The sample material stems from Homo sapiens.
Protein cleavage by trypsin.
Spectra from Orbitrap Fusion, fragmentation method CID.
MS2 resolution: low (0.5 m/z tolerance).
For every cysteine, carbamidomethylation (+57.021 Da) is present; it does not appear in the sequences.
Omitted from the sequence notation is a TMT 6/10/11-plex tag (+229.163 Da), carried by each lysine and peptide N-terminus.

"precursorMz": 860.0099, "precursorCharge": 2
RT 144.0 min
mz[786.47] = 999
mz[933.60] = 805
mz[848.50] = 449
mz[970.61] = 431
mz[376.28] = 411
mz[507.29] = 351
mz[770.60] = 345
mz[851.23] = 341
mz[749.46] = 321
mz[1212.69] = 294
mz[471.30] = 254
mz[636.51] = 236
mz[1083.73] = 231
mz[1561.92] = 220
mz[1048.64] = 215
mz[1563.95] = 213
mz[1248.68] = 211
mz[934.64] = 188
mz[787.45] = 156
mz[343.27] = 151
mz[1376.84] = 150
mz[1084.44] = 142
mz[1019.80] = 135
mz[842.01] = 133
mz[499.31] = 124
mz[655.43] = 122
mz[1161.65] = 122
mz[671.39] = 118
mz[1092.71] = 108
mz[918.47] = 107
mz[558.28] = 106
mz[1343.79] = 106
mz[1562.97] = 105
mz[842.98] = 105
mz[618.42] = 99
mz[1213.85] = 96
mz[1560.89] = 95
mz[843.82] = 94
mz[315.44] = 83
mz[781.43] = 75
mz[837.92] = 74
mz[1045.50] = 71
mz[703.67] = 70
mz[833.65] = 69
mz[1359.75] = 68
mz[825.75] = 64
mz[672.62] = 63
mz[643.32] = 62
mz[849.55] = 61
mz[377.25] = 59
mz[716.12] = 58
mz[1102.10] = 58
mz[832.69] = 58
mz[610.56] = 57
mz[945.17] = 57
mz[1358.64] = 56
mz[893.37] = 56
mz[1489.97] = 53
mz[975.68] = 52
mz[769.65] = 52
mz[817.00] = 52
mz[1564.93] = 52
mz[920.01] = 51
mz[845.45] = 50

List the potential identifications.
LQSLDALLEMK
Match confidence: 99%

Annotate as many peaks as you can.
376.28,y1
507.29,y2
636.51,y3
749.46,y4
933.60,y6
1048.64,y7
1161.65,y8
1248.68,y9
1376.84,y10
343.27,b1
471.30,b2
558.28,b3
671.39,b4
786.47,b5
970.61,b7
1083.73,b8
1212.69,b9
1343.79,b10
618.42,y3-H2O
845.45,y5-NH3
1358.64,y10-H2O
1359.75,y10-NH3
643.32,a4
851.23,precursor-H2O++
377.25,y1 isotope
787.45,b5 isotope
934.64,y6 isotope
1213.85,b9 isotope

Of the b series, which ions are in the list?
b1, b2, b3, b4, b5, b7, b8, b9 and b10.

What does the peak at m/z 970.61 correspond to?
Assignment for m/z 970.61: b7, i.e. the first 7 residues (LQSLDAL), charge 1+.

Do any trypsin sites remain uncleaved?
Missed cleavages: none.